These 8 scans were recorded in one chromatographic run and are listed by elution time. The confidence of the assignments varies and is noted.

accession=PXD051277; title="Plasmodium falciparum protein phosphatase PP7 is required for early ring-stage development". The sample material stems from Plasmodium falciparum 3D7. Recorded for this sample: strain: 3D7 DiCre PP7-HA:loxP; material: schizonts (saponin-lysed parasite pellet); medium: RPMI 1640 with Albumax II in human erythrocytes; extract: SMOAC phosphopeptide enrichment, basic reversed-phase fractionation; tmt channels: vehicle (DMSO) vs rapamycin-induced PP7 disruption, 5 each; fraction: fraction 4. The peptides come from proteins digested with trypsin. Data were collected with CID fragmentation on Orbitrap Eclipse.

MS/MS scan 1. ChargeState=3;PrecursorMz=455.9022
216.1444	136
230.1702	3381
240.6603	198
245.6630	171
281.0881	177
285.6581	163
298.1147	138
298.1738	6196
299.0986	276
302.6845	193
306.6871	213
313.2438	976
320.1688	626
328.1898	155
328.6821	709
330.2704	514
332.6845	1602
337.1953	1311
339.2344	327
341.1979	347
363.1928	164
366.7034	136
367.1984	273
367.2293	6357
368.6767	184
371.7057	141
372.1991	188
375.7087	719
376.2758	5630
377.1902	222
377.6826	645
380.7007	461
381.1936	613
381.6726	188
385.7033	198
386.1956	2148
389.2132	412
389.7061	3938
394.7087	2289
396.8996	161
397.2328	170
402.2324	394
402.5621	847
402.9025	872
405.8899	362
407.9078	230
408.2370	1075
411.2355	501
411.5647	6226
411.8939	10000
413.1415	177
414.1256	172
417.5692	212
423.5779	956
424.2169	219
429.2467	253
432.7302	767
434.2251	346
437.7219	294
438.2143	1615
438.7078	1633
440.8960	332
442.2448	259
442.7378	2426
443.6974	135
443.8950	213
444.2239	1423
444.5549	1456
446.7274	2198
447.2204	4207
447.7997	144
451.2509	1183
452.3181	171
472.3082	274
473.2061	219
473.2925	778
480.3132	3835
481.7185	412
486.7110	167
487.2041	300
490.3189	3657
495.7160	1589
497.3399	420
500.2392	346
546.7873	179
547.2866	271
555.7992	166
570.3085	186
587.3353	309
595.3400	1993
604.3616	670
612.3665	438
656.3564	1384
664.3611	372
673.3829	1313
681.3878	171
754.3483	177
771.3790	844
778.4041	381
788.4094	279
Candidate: [TMT6plex]-HIDS[Phospho]NNK[TMT6plex] (99%)
Modified residues: a TMT 6/10/11-plex tag on the N-terminus, phosphorylation on S4 and a TMT 6/10/11-plex tag on K7 | Precursor error: -0.6 ppm | Intensity explained: 49% | Backbone bonds with an ion: 6 of 6 | Protein: Guanylate cyclase alpha (GCalpha, Q8IHY1) | Stretches of unproven order: none
Labelled peaks:
- cleaved tag, 230.17
- b2++, 240.66
- y2++, 245.66
- b3++, 298.17
- y3++, 302.68
- b4-H3PO4++, 332.68
- y4-H3PO4++, 337.20
- a1+, 339.23
- b1+, 367.23
- y1+, 376.28
- b4++, 381.67
- b5-H3PO4++, 389.71
- y5-H3PO4++, 394.71
- y5++, 443.70
- b6-H3PO4++, 446.73
- y6-H3PO4++, 451.25
- a2+, 452.32
- y2-H2O+, 472.31
- y2-NH3+, 473.29
- b2+, 480.31
- b6-H2O++, 486.71
- b6-NH3++, 487.20
- y2+, 490.32
- b6++, 495.72
- y6++, 500.24
- y3-NH3+, 587.34
- b3+, 595.34
- y3+, 604.36
- b4-H3PO4+, 664.36
- y4-H3PO4+, 673.38
- b5-H3PO4+, 778.40
- y5-H3PO4+, 788.41

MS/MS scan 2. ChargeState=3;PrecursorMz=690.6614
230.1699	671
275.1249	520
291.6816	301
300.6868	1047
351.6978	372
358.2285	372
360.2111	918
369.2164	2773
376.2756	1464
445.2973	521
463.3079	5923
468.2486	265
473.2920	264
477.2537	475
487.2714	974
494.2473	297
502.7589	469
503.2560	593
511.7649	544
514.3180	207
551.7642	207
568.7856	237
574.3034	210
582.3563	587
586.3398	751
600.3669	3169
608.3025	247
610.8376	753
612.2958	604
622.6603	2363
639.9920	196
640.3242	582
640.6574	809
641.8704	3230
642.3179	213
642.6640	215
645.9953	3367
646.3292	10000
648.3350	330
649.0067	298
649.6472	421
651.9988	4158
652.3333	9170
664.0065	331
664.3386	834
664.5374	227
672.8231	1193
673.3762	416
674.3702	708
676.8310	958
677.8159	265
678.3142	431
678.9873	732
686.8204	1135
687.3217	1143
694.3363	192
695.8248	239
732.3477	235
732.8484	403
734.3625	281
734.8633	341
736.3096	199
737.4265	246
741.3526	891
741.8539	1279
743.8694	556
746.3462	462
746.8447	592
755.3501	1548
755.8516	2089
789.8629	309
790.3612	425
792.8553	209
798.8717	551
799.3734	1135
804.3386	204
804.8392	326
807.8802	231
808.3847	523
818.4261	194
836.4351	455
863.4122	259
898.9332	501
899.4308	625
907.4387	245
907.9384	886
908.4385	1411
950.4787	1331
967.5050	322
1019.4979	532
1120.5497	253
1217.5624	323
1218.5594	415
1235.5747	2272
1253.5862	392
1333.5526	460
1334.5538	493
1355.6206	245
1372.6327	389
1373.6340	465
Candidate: [TMT6plex]-QEVSYNS[Phospho]TDHHSK[TMT6plex] (85%); [TMT6plex]-QEVSYNST[Phospho]DHHSK[TMT6plex] (15%)
Too few site-determining ions to place the modification firmly.
Modified residues: a TMT 6/10/11-plex tag on the N-terminus, phosphorylation on S7 and a TMT 6/10/11-plex tag on K13 | Precursor error: +0.1 ppm | Intensity explained: 37% | Backbone bonds with an ion: 11 of 12 | Protein: Tyrosine kinase-like protein, putative (PF3D7_0623800, C6KT74) | Stretches of unproven order: T8-D9
Labelled peaks under the best match:
- cleaved tag, 230.17
- y3-H2O++, 291.68
- y3++, 300.69
- b1+, 358.23
- y4-H2O++, 360.21
- y4++, 369.22
- y1+, 376.28
- y2-H2O+, 445.30
- y2+, 463.31
- y6-H2O++, 468.25
- y6++, 477.25
- b2+, 487.27
- y7-H3PO4++, 511.76
- y8-H3PO4++, 568.79
- y3-H2O+, 582.36
- b3+, 586.34
- y3+, 600.37
- b4+, 673.38
- b10-H3PO4++, 686.82
- b10-H3PO4++ isotope, 687.32
- y4+, 737.43
- b11-H3PO4++, 755.35
- b11-H3PO4++ isotope, 755.85
- b12-H3PO4++, 798.87
- b11++, 804.34
- b11++ isotope, 804.84
- b5-H2O+, 818.43
- b5+, 836.44
- b6+, 950.48
- b7-H3PO4+, 1019.50
- b8-H3PO4+, 1120.55
- b9-H3PO4+, 1235.57
- b9+, 1333.55
- b9+ isotope, 1334.55
- b10-H3PO4+, 1372.63
- b10-H3PO4+ isotope, 1373.63

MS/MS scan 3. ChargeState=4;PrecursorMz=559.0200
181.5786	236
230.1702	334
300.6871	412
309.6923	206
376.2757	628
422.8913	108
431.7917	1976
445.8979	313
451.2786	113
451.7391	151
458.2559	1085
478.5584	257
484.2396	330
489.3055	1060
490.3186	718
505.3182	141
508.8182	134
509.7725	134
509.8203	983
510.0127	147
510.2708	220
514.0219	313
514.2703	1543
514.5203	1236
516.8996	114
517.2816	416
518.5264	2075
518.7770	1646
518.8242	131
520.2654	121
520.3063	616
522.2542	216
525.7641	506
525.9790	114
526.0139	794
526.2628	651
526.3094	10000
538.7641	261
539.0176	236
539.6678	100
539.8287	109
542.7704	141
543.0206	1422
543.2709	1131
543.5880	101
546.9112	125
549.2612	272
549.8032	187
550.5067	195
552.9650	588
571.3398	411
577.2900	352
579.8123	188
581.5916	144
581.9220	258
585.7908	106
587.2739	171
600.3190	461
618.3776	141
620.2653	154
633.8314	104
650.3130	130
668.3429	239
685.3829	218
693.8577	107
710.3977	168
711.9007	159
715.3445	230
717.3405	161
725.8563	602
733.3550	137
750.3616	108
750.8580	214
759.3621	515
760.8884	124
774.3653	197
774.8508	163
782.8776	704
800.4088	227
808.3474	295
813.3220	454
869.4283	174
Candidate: [TMT6plex]-NNLNDS[Phospho]LNHM[Oxidation]HQNK[TMT6plex] (99%)
Modified residues: a TMT 6/10/11-plex tag on the N-terminus, phosphorylation on S6, oxidation on M10 and a TMT 6/10/11-plex tag on K14 | Precursor error: -0.2 ppm | Intensity explained: 25% | Backbone bonds with an ion: 11 of 13 | Protein: Nuclear migration protein nudC (PF3D7_1336800, Q8IDW4) | Stretches of unproven order: N1-N2, M10-H11
Labelled peaks:
- cleaved tag, 230.17
- y3++, 309.69
- y1+, 376.28
- y8+++, 422.89
- y5++, 451.74
- b2+, 458.26
- y9+++, 478.56
- y2+, 490.32
- y10+++, 516.90
- y6++, 520.27
- precursor-CH4SO++++, 543.02
- precursor-CH4SO++++ isotope, 543.27
- b3+, 571.34
- y7++, 577.29
- b12+++, 581.92
- y3+, 618.38
- y8++, 633.83
- y9-H3PO4++, 668.34
- b4+, 685.38
- y10-H3PO4++, 725.86
- b11-H3PO4++, 759.36
- y10++, 774.85
- y11-H3PO4++, 782.88
- b5+, 800.41
- b11++, 808.35
- b6-H3PO4+, 869.43

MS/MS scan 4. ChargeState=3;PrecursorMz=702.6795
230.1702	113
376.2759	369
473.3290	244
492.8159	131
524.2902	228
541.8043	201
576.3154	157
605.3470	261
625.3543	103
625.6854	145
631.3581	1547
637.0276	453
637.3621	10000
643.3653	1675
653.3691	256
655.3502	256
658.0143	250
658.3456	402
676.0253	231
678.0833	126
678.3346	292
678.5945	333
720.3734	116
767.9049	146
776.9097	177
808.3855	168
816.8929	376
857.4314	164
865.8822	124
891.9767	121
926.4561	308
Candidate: [TMT6plex]-K[TMT6plex]NS[Phospho]TIS[Phospho]HDNDK[TMT6plex] (75%); [TMT6plex]-K[TMT6plex]NST[Phospho]IS[Phospho]HDNDK[TMT6plex] (15%)
Too few site-determining ions to place the modification firmly.
Protein: Inhibitor of growth protein N-terminal histone-binding domain-containing protein (PF3D7_1017600, Q8IJM3)
Labelled peaks under the best match:
- cleaved tag, 230.17
- y1+, 376.28
- b5-H3PO4++, 492.82
- b5++, 541.80
- b6-H3PO4++, 576.32
- y3+, 605.35
- y4+, 720.37
- b10-H3PO4++, 816.89
- y5+, 857.43
- b10++, 865.88
- y6-H3PO4+, 926.46

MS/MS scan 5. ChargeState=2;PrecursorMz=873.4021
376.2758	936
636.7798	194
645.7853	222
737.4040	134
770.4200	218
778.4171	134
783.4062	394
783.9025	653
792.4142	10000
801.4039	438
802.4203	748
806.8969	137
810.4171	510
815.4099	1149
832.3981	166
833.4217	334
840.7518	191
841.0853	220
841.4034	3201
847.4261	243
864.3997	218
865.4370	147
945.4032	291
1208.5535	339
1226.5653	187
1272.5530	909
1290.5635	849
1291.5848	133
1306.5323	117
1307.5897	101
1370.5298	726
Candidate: [TMT6plex]-YNS[Phospho]RDYM[Oxidation]DK[TMT6plex] (90%)
Modified residues: a TMT 6/10/11-plex tag on the N-terminus, phosphorylation on S3, oxidation on M7 and a TMT 6/10/11-plex tag on K9 | Precursor error: -0.0 ppm | Intensity explained: 32% | Backbone bonds with an ion: 2 of 8 | Protein: Ran-binding protein, putative (PF3D7_1353400, Q8IDG6) | Stretches of unproven order: Y1-D5, Y6-D8
Labelled peaks:
- y1+, 376.28
- b8-H3PO4++, 636.78
- y4-CH4SO+, 737.40
- y4-H2O+, 783.41
- y4+, 801.40
- precursor-CH4SO++, 841.40
- b5-H3PO4+, 847.43
- precursor-H2O++, 864.40
- b5+, 945.40
- b8-H3PO4+, 1272.55
- b8-CH4SO+, 1306.53
- b8+, 1370.53

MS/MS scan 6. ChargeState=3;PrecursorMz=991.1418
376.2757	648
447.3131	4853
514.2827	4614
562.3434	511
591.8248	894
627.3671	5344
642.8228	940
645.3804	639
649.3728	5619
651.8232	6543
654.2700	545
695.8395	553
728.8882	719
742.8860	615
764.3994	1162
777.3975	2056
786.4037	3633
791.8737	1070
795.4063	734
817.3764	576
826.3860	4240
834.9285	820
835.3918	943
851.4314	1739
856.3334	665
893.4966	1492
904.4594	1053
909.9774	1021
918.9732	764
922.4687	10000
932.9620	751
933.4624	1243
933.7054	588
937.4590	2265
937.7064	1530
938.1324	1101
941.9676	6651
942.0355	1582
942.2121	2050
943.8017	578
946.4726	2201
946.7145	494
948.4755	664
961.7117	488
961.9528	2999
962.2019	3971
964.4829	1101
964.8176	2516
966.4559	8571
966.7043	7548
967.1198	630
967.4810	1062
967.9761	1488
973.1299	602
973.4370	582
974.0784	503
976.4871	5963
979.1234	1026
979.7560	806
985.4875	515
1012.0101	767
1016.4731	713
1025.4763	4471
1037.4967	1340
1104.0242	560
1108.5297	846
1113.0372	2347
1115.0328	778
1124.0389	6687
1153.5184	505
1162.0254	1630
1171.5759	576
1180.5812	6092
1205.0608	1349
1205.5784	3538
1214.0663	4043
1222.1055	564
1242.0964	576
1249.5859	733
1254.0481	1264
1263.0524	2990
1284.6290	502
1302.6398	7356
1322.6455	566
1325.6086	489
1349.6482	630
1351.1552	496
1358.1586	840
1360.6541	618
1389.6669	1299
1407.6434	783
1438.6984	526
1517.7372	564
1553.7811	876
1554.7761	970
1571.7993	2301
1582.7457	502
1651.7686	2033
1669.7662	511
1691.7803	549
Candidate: [TMT6plex]-S[Phospho]NTLPRSNTSSGASPPADASDSDAK[TMT6plex] (40%); [TMT6plex]-SNT[Phospho]LPRSNTSSGASPPADASDSDAK[TMT6plex] (25%); [TMT6plex]-SNTLPRS[Phospho]NTSSGASPPADASDSDAK[TMT6plex] (20%); [TMT6plex]-SNTLPRSNT[Phospho]SSGASPPADASDSDAK[TMT6plex] (10%)
Too few site-determining ions to place the modification firmly.
Protein: Merozoite surface protein 1 (MSP1, Q8I0U8)
Labelled peaks under the best match:
- y1+, 376.28
- y2+, 447.31
- b3-H3PO4+, 514.28
- y3+, 562.34
- b9-H3PO4++, 591.82
- b4-H3PO4+, 627.37
- y11-H2O++, 642.82
- y4+, 649.37
- y11++, 651.82
- b13-H3PO4++, 742.89
- y5+, 764.40
- b14-H3PO4++, 786.40
- b13++, 791.87
- b14-H2O++, 826.39
- b15-H3PO4++, 834.93
- b14++, 835.39
- y6+, 851.43
- y7-H2O+, 904.46
- b17-H3PO4++, 918.97
- y7+, 922.47
- b18-H3PO4++, 976.49
- b19-H3PO4++, 1012.01
- b18-H2O++, 1016.47
- b18++, 1025.48
- y8+, 1037.50
- y9+, 1108.53
- b21-H3PO4++, 1113.04
- y21-H2O++, 1115.03
- y21++, 1124.04
- b21-NH3++, 1153.52
- b21++, 1162.03
- y22-H2O++, 1171.58
- y22++, 1180.58
- y10+, 1205.58
- b23-H3PO4++, 1214.07
- y23-H2O++, 1222.11
- b24-H3PO4++, 1249.59
- b23-H2O++, 1254.05
- b23++, 1263.05
- y11-H2O+, 1284.63
- y11+, 1302.64
- b10-H2O+, 1349.65
- y12+, 1389.67
- y14+, 1517.74
- b14-H3PO4+, 1571.80
- b13+, 1582.75
- b14-H2O+, 1651.77
- b14+, 1669.77
- y16+, 1691.78

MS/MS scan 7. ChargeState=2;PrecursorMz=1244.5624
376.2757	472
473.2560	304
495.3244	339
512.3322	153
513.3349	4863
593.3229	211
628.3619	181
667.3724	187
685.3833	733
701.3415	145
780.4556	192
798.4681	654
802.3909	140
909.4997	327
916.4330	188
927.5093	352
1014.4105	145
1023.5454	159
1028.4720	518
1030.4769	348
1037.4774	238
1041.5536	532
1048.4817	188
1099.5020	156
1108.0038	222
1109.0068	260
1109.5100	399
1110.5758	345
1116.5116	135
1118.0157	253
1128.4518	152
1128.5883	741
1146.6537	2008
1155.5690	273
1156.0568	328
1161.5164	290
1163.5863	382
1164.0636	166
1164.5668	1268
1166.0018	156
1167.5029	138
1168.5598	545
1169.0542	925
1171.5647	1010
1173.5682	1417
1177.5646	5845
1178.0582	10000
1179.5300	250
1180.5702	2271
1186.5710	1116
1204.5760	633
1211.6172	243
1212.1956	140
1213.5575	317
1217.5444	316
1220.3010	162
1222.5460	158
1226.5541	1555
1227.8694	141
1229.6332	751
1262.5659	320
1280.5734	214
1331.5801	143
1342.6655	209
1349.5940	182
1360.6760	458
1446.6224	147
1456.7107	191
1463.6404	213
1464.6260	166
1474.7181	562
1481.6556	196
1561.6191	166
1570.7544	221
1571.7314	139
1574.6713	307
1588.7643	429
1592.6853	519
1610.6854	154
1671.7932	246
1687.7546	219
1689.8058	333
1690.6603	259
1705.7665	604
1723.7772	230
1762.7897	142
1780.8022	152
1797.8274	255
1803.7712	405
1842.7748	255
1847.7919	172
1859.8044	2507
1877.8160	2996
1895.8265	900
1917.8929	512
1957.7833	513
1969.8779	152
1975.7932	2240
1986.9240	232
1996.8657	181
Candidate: [TMT6plex]-SSS[Phospho]NNTNNMTSNEIGDHK[TMT6plex] (70%); [TMT6plex]-SS[Phospho]SNNTNNMTSNEIGDHK[TMT6plex] (25%)
Too few site-determining ions to place the modification firmly.
Protein: Nucleoside transporter 2 (PF3D7_0824400, Q8IB78)
Labelled peaks under the best match:
- y1+, 376.28
- b3-H3PO4+, 473.26
- y2-H2O+, 495.32
- y2+, 513.33
- y3+, 628.36
- y4-H2O+, 667.37
- y4+, 685.38
- b5-H3PO4+, 701.34
- y5-H2O+, 780.46
- y5+, 798.47
- b6-H3PO4+, 802.39
- y6-H2O+, 909.50
- b7-H3PO4+, 916.43
- y6+, 927.51
- b7+, 1014.41
- y7-H2O+, 1023.55
- b8-H3PO4+, 1030.48
- y17-H3PO4++, 1037.48
- y7+, 1041.55
- y8-H2O+, 1110.58
- b8+, 1128.45
- y8+, 1128.59
- b9-H3PO4+, 1161.52
- y9-H2O+, 1211.62
- y9+, 1229.63
- b10-H3PO4+, 1262.57
- y10-H2O+, 1342.67
- b11-H3PO4+, 1349.59
- y10+, 1360.68
- y11-H2O+, 1456.71
- b12-H3PO4+, 1463.64
- y11+, 1474.72
- b12+, 1561.62
- y12-H2O+, 1570.75
- y12-NH3+, 1571.73
- y12+, 1588.76
- b13-H3PO4+, 1592.69
- y13-H2O+, 1671.79
- y13+, 1689.81
- b13+, 1690.66
- b14-H3PO4+, 1705.77
- b15-H3PO4+, 1762.79
- b16-H3PO4+, 1877.82
- y15+, 1917.89
- b16-H2O+, 1957.78
- b16+, 1975.79
- y16-H3PO4+, 1986.92

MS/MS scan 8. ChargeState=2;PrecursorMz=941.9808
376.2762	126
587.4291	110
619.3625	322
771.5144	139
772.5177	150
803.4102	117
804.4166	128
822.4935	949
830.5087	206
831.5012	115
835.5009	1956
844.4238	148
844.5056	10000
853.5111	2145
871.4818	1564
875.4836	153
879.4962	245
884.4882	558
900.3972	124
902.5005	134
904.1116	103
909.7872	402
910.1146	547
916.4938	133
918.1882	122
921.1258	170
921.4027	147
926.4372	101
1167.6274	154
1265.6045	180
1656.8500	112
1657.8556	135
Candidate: [TMT6plex]-K[TMT6plex]TT[Phospho]LS[Phospho]DNEK[TMT6plex] (50%); [TMT6plex]-K[TMT6plex]T[Phospho]TLS[Phospho]DNEK[TMT6plex] (40%)
Too few site-determining ions to place the modification firmly.
Protein: J domain-containing protein (PF3D7_1142100, Q8IHU4)
Labelled peaks under the best match:
- y1+, 376.28
- b1+, 587.43
- y3+, 619.36
- b3-H3PO4+, 771.51
- y5-H3PO4+, 803.41
- y6-H3PO4+, 916.49